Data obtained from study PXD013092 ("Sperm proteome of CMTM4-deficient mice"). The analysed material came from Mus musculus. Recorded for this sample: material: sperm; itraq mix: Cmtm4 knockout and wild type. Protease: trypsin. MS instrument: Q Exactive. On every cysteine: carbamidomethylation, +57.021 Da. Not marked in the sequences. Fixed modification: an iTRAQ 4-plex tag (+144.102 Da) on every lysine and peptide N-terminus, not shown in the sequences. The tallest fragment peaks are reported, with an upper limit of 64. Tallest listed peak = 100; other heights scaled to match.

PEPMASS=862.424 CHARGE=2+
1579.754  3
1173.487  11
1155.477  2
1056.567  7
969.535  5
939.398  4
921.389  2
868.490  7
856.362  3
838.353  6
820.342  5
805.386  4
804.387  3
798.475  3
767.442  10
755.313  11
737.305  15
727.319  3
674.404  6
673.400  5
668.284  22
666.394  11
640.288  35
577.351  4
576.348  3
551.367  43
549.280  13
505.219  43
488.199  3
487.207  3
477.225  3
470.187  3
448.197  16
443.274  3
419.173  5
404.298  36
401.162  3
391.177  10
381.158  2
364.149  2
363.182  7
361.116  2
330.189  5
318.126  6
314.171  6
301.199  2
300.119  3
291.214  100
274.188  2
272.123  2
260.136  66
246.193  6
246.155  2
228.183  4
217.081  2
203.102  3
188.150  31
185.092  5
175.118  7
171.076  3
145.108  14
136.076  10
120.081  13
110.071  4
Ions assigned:
imm F 120.081
imm Y 136.076
cleaved tag 145.108
int TT-H2O 185.092
int TT 203.102
int TD 217.081
b1 260.136
y1-NH3 274.188
y1 291.214
a2 363.182
int TDF 364.149
b2 391.177
y2 404.298
b3 448.197
a4 477.225
b4-H2O 487.207
b4 505.219
y3 551.367
a5 640.288
y4 666.394
b5 668.284
a6 727.319
b6-H2O 737.305
b6 755.313
y5 767.442
b7-H2O 838.353
b7 856.362
y6 868.490
b8-H2O 939.398
y7 969.535
y8 1056.567
b10-H2O 1155.477
b10 1173.487
Suggested sequence: DMGGYSTTTDFIK
Match confidence: 0.99
Modifications: only the fixed ones | Chemical formula: C70[13C]6H118N16[15N]2O25S | Calculated monoisotopic mass: 1722.8378 Da | Cleavages seen: 12 of 12 | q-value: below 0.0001 | Protein match: Isocitrate dehydrogenase [NAD] subunit, mitochondrial (Idh3b, Q91VA7) | Protein's organism: Mus musculus